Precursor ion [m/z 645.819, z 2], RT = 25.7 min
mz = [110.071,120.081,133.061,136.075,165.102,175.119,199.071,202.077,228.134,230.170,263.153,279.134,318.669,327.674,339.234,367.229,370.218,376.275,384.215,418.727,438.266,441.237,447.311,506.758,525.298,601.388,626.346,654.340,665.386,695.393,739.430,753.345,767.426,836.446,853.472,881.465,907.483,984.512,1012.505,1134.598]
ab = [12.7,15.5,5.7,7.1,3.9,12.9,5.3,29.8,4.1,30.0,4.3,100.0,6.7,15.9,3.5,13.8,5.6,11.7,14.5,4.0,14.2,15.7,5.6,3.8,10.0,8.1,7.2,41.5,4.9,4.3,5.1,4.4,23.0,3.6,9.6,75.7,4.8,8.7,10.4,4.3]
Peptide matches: {"[+229.1629]-HASELNMPY": "99%"}
PTMs: a TMT 6/10/11-plex tag on the N-terminus
Formula: C54[13C]4H88N13[15N]O17S
Calculated mass: 1289.6277 Da
Explained intensity: 76%
Bonds covered: 7 of 8
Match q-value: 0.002
Specificity: one end was not made by the enzyme
Annotation:
ion	m/z
y2	279.134
b6	881.465
b4	654.340
cleaved tag	230.170
b5	767.426
b4(2+)	327.674
b6(2+)	441.237
b5(2+)	384.215
b2	438.266
b1	367.229
immonium H	110.071
b7	1012.505
b3	525.298
a6	853.472
a7	984.512
a4	626.346
immonium Y	136.075
b4-18(2+)	318.669
a5	739.430
internal-LN	228.134
b7(2+)	506.758
a1	339.234

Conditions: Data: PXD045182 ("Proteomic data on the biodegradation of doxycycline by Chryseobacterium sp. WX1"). organism=Chryseobacterium sp. P567. Experimental condition: strain: WX1; material: cells; time: 24 h; medium: doxycycline degradation medium. Digestion of the proteins employed trypsin. MS/MS on Orbitrap Exploris 480, fragmentation by HCD.